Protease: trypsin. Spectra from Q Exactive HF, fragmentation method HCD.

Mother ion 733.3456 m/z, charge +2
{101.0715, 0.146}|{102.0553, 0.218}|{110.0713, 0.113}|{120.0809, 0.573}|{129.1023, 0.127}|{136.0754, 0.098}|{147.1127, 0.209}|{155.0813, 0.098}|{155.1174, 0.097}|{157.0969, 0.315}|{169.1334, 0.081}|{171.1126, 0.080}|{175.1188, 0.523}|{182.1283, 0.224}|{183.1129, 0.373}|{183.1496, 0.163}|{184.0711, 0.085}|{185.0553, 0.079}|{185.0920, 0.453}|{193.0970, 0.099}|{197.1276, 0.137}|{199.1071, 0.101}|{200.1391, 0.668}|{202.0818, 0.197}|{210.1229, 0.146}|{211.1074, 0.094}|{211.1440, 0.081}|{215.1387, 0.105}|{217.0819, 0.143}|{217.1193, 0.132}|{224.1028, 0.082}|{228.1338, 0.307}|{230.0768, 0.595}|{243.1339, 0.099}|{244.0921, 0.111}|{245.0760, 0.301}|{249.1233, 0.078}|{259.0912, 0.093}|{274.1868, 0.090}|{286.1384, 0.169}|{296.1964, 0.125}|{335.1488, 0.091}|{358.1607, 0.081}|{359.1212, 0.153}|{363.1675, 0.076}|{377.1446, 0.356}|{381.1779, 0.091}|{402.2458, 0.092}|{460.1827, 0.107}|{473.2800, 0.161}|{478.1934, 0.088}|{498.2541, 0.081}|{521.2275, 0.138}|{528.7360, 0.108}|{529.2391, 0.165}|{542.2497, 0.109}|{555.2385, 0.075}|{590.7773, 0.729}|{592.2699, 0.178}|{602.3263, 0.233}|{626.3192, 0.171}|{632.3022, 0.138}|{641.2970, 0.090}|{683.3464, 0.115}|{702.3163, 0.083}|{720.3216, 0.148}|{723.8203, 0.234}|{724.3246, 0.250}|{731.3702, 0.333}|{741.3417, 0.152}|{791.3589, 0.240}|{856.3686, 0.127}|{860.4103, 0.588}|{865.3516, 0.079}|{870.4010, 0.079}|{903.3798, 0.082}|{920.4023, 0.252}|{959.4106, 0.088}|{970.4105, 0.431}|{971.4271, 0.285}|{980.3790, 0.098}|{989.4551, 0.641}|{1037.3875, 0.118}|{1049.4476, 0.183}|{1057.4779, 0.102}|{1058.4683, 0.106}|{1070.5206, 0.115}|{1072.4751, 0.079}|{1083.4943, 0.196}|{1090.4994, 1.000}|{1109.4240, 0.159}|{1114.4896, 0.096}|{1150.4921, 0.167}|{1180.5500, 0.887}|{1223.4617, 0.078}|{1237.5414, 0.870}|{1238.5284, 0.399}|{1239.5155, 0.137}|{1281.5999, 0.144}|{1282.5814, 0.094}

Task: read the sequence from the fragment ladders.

Precursor (2+) at m/z 733.3456: neutral mass 1464.677 Da.

y fragments, read from the C-terminus, starting with one water and one proton (19.018):
y1 175.1188: +156.1010 = R
y3 498.2541: +323.1353 = a mass that would fit H + W
y4 626.3192: +128.0651 = Q
y5 741.3417: +115.0225 = D
y6 856.3686: +115.0269 = D
y7 970.4105: +114.0419 = N
y8 1083.4943: +113.0838 = L/I
y9 1180.5500: +97.0557 = P
y10 1281.5999: +101.0499 = T
From the last y ion up to MH+: 184.08 = a mass that would fit P + S

b series, reading in from the N-terminus, initial value a proton (1.007):
b2 185.0920: +184.0847 = a mass that would fit P + S
b3 286.1384: +101.0464 = T

Combined: [184.0847]TPLNDDQ[323.1353]R. These steps give only the mass of each gap. Leu and Ile weigh the same, so both are written L.

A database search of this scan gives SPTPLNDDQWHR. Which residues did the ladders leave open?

184.0847: SP, 184.085 by calculation
323.1353: WH, 323.138 by calculation
The whole peptide comes to 1464.675 Da, against 1464.677 measured.

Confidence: 99%
Peak labels: 1180.55 [y9]; 590.78 [y9++]; 175.12 [y1]; 185.09 [b2]; 970.41 [y7]; 157.10 [a2]; 1083.49 [y8]; 626.32 [y4]; 286.14 [b3]; 359.12 [internal-DDQ]; 741.34 [y5]; 101.07 [imm. Q]; 1281.60 [y10]; 632.30 [y10-H2O++]; 856.37 [y6]; 110.07 [imm. H]; 542.25 [y8++]; 641.30 [y10++]; 498.25 [y3]; 555.24 [internal-PLNDD]
Probable co-eluting peptide: NDFTEEEEAQVR, charge 2, m/z 733.82; its peaks: 230.08 [b2]; 274.19 [y2]; 377.14 [b3]; 402.25 [y3]; 473.28 [y4]; 478.19 [b4]; 602.33 [y5]; 731.37 [y6]; 860.41 [y7]; 989.46 [y8]; 1090.50 [y9]